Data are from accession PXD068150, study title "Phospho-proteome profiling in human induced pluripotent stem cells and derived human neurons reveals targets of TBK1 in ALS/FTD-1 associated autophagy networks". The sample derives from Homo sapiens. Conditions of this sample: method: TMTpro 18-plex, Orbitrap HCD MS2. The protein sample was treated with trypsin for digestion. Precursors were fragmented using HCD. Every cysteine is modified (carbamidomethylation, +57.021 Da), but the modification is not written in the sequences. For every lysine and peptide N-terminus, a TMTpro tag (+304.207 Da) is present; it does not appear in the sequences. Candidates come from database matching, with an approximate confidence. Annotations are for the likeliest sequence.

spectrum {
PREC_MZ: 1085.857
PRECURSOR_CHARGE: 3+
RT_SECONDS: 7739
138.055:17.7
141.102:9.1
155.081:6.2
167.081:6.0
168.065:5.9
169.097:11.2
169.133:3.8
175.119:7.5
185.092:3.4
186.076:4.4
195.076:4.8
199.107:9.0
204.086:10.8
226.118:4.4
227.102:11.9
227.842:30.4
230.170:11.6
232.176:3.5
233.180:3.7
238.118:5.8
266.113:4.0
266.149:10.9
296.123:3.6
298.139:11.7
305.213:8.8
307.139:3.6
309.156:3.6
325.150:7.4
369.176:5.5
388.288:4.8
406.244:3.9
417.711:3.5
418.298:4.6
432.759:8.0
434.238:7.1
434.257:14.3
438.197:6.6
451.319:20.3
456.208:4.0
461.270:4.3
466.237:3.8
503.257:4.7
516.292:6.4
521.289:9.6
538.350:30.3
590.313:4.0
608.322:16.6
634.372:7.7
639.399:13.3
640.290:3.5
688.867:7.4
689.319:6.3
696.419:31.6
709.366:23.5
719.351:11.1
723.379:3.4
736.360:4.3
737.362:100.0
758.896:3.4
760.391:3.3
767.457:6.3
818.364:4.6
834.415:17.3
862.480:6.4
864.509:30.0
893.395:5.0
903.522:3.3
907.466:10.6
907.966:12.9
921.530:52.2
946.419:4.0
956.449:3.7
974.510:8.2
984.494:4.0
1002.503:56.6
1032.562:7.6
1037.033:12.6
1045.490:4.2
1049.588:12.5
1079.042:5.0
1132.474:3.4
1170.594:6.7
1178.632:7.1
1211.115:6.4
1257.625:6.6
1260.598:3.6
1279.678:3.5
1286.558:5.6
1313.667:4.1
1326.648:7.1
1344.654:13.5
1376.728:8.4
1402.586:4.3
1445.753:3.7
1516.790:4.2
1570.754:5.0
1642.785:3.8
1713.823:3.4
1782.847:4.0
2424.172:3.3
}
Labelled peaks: 451.32 y1 +K, 538.35 y2 +S, 639.40 y3 +T, 696.42 y4 +G, 767.46 y5 +A, 864.51 y6 +P, 432.76 y6++, 921.53 y7 +G, 461.27 y7++, 1049.59 y8 +Q, 1178.63 y9 +E, 1279.68 y10 +T, 1376.73 y11 +P, 688.87 y11++, 956.45 y16++, 434.26 b1 +E, 521.29 b2 +S, 608.32 b3 +S, 737.36 b4 +E, 834.42 b5 +P, 1002.50 b7 +PA, 1170.59 b9 +PA, 1257.63 b10 +S, 1344.65 b11 +S, 1570.75 b13 +PE, 903.52 y7-H2O, 1032.56 y8-NH3, 516.29 y8-H2O++, 1445.75 y12-H3PO4, 723.38 y12-H3PO4++, 1516.79 y13-H3PO4, 758.90 y13-H3PO4++, 907.47 y16-H3PO4++, 1211.12 y23-H3PO4++, 590.31 b3-H2O, 719.35 b4-H2O, 984.49 b7-H2O, 1326.65 b11-H2O, 709.37 a4, 974.51 a7, 141.10 internal-PA-CO, 155.08 internal-GP, 167.08 internal-SP-H2O, 169.10 internal-PA, 185.09 internal-SP, 199.11 internal-PT, 226.12 internal-GPA, 227.10 internal-EP, 266.15 internal-PPA, 298.14 internal-PEA, 369.18 internal-PEAA, 434.24 internal-PPAPA, 456.21 internal-PTEQ, 305.21 intact tag, 907.97 y16-H3PO4++ M+1
Candidate: ESSEPPAPASSPEAAS[Phospho]PTEQGPAGTSK
How sure: very high
PTMs: phosphorylation on S16
Formula: C122[13C]14H218N31[15N]4O54P
Calculated mass: 3254.5477 Da
Source protein: Ras-responsive element-binding protein 1 (RREB1, Q92766)
Position in protein: 1125-1151